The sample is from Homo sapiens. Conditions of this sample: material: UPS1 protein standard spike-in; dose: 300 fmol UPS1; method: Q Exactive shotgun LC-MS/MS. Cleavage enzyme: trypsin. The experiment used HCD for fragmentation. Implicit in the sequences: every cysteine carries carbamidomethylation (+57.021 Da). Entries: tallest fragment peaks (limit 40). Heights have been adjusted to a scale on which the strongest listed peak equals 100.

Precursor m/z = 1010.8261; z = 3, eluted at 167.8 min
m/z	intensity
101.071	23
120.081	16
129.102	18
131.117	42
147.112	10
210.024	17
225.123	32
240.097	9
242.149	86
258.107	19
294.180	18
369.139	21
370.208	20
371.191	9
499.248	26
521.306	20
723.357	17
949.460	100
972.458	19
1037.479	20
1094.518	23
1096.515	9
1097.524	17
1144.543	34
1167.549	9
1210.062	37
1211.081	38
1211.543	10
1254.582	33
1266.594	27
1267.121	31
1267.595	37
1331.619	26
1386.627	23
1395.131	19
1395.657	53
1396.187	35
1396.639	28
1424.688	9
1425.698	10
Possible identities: {"LQQELMTLMMSGDKGISAFPESDNLFK": 0.99}
Modifications: none; Theoretical neutral mass: 3029.4548 Da; Precursor mass error: +0.5 ppm; Explained intensity: 62%; Taxon: Homo sapiens; Measured neutral mass: 3029.456 Da
Annotation: y8+ (949.46) | b2+ (242.15) | y22++ (1210.06) | y21++ (1144.54) | y11+ (1254.58) | b2-NH3+ (225.12) | y23++ (1266.59) | b4+ (499.25) | y25-NH3++ (1386.63) | immonium Q (101.07) | b3+ (370.21) | y19++ (1037.48) | y4+ (521.31) | y25++ (1395.13) | QE internal (258.11) | y1-H2O+ (129.10) | y2+ (294.18) | y6+ (723.36) | immonium F (120.08) | y13+ 13C (1425.70) | y1+ (147.11) | QEL internal (371.19) | y13+ (1424.69) | QE-H2O internal (240.10) | y9+ (1096.52) | y10+ (1167.55)